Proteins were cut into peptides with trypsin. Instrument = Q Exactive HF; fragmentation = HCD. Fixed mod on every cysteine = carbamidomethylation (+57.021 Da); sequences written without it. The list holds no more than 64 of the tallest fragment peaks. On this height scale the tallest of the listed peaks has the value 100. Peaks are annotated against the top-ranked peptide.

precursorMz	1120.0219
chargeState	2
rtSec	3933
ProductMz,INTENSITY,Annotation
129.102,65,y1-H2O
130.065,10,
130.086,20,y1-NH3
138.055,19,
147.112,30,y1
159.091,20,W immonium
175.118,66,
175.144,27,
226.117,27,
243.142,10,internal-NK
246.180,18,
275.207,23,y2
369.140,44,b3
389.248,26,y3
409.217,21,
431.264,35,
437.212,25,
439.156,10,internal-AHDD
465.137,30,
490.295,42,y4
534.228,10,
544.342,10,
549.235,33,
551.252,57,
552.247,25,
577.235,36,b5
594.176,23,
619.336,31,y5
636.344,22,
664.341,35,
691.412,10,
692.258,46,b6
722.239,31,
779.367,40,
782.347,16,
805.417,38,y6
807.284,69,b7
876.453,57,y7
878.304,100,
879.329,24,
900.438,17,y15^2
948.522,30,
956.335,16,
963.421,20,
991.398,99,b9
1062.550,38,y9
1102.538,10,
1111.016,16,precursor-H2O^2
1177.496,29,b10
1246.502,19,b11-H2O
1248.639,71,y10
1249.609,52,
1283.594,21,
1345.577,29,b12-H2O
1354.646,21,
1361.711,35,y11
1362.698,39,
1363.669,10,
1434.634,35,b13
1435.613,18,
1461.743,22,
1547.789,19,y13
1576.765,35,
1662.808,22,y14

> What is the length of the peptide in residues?
Residue count: 19.

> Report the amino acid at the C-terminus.
K (lysine).

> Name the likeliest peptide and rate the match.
{"[Gln->pyro-Glu]-QEQAHDDAIWSVAWETNKK": "confident"}

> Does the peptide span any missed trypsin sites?
Number missed: 1, directly after K18.

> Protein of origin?
Superkiller complex protein 8 (Skic8, Q9ERF3), residues 11 to 29.